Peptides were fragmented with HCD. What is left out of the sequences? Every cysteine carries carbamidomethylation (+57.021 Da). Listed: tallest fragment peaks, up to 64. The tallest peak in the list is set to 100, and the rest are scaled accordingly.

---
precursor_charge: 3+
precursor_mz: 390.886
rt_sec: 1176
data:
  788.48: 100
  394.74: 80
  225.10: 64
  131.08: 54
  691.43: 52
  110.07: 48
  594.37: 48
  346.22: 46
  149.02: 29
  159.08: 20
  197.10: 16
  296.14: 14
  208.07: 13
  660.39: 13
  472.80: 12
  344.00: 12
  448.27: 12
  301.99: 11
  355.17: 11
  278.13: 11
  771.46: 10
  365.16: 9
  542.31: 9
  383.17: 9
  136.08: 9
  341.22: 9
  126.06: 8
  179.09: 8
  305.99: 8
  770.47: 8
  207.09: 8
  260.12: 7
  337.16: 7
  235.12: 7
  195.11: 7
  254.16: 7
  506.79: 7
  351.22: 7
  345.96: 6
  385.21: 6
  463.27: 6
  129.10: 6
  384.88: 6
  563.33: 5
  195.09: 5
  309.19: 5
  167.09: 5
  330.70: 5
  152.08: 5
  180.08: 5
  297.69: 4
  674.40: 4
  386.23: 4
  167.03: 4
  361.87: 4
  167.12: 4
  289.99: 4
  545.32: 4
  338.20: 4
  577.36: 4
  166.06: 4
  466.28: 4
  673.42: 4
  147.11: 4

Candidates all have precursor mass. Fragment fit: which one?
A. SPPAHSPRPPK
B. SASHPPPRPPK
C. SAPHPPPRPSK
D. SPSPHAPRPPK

The answer is B, SASHPPPRPPK.

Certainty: almost certain, 99%
Matched peaks:
| m/z | ion |
|---|---|
| 110.07 | immonium H |
| 129.10 | y1-H2O |
| 131.08 | a2 |
| 147.11 | y1 |
| 159.08 | b2 |
| 167.12 | PP-CO internal |
| 195.11 | PP internal |
| 197.10 | SH-CO internal |
| 207.09 | SH-H2O internal |
| 225.10 | SH internal |
| 235.12 | HP internal |
| 254.16 | PR internal |
| 278.13 | ASH-H2O internal |
| 296.14 | ASH internal |
| 297.69 | y5(2+) |
| 309.19 | y8(3+) |
| 338.20 | y9(3+) |
| 341.22 | y3 |
| 346.22 | y6(2+) |
| 351.22 | PPR internal |
| 355.17 | a4 |
| 361.87 | y10(3+) |
| 365.16 | b4-H2O |
| 383.17 | b4 |
| 384.88 | precursor-H2O(3+) |
| 385.21 | precursor-H2O(3+) isotope |
| 386.23 | y7-NH3(2+) |
| 394.74 | y7(2+) |
| 448.27 | PPPR internal |
| 463.27 | y8(2+) |
| 506.79 | y9(2+) |
| 542.31 | y10(2+) |
| 545.32 | PPPRP internal |
| 594.37 | y5 |
| 674.40 | y6-NH3 |
| 691.43 | y6 |
| 771.46 | y7-NH3 |
| 788.48 | y7 |